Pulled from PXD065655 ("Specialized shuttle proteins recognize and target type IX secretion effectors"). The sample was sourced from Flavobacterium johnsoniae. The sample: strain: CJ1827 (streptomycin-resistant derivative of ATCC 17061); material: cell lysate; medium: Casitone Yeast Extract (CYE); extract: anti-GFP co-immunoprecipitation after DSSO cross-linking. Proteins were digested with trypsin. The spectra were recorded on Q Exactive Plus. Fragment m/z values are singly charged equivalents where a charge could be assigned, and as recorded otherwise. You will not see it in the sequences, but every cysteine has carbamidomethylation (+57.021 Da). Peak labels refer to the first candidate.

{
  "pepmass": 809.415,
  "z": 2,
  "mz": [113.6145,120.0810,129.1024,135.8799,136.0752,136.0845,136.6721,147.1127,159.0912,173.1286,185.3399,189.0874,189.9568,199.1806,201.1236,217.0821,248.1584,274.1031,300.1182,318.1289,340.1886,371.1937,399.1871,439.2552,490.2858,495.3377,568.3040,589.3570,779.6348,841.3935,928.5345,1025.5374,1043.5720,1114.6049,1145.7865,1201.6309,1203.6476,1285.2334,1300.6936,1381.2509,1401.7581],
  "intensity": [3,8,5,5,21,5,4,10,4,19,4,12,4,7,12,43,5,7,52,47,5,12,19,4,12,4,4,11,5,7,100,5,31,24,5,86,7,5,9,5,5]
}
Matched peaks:
  147.1127 y1
  248.1584 y2
  490.2858 y4
  589.3570 y5
  928.5345 y8
  1043.5720 y9
  1114.6049 y10
  1201.6309 y11
  1300.6936 y12
  1401.7581 y13
  217.0821 b2
  318.1289 b3
  129.1024 y1-H2O
  1025.5374 y9-H2O
  300.1182 b3-H2O
  399.1871 b4-H2O
  189.0874 a2
  173.1286 TV-CO internal
  201.1236 TV internal
  274.1031 SAD internal
  340.1886 PEI internal
  439.2552 PEIV internal
Candidate peptides: {"SETVSADPEIVELTK": "99%"}
Elemental formula: C69H116N16O28; Calculated mass: 1616.8145 Da; Explained intensity: 82%; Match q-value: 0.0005; Precursor neutral mass: 1616.815 Da